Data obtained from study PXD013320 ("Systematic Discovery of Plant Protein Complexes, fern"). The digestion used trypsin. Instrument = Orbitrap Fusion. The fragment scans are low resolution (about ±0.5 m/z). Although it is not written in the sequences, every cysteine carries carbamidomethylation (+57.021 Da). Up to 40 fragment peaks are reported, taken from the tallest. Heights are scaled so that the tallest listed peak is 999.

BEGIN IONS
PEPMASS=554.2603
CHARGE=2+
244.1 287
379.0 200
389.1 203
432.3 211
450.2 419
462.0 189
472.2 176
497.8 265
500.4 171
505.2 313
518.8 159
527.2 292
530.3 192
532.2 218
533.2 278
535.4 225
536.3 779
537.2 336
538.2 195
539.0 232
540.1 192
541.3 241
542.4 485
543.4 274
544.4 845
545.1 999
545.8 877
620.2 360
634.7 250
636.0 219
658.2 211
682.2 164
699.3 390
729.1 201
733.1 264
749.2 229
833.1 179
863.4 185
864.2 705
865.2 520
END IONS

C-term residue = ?
Lysine [K].

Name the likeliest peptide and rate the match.
GWDEGIATMK
Reliability: 0.99
Lower-ranked matches: none found

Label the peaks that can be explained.
864.2 [y8+], 450.2 [y4+], 620.2 [y6+], 244.1 [b2+], 749.2 [y7+], 658.2 [b6+], 729.1 [b7+], 379.0 [y3+]

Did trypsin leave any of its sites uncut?
No missed cleavages.